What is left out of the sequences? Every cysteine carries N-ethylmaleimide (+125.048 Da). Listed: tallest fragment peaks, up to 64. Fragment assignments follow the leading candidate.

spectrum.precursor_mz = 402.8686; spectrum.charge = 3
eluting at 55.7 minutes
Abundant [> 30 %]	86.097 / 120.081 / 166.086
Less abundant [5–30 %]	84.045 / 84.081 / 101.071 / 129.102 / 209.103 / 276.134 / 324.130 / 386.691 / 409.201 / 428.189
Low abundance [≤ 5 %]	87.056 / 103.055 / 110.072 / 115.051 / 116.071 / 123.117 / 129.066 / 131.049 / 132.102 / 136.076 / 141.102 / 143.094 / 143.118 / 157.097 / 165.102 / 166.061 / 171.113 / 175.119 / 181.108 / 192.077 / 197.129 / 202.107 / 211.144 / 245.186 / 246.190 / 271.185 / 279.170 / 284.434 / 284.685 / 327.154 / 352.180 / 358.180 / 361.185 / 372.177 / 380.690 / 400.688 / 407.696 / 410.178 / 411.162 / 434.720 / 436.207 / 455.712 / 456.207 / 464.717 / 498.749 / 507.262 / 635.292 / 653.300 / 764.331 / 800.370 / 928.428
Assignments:
y1	166.086
y2	279.170
b2	209.103
b3	324.130
b4	411.162
b5	653.300
b5++	327.154
b6	800.370
b6++	400.688
b7	928.428
b7++	464.717
b5-H2O	635.292
b7-H2O++	455.712
b7-NH3++	456.207
a2	181.108
int. FQ	276.134
imm(Q-NH3)	84.045
imm(L/I)	86.097
imm(Q)	101.071
imm(H)	110.072
imm(F)	120.081
Proposed sequence: AHDSK[+114.0429]FQIF, 99%
Modified residues: a diglycine remnant of ubiquitin on K5
Chemical formula: C55H79N15O16
Precursor mass error: +0.9 ppm
Matched intensity: 66%
Cleavages seen: 7 of 8
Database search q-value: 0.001
Protein: 32 kDa GBP (lec-2, Q20684)
Residues: 1066-1074
Organism: Caenorhabditis elegans
Cleavage: one end was not made by the enzyme

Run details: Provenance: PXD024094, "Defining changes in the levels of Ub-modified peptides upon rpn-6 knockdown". Source species: Caenorhabditis elegans. Experimental condition: material: whole worms; genotype: wild type; time: day 5 of adulthood; extract: diGly (K-ε-GG) peptide enrichment; treatment: vector RNAi (control). Digest: trypsin. MS2 spectra: HCD, acquired on Q Exactive HF.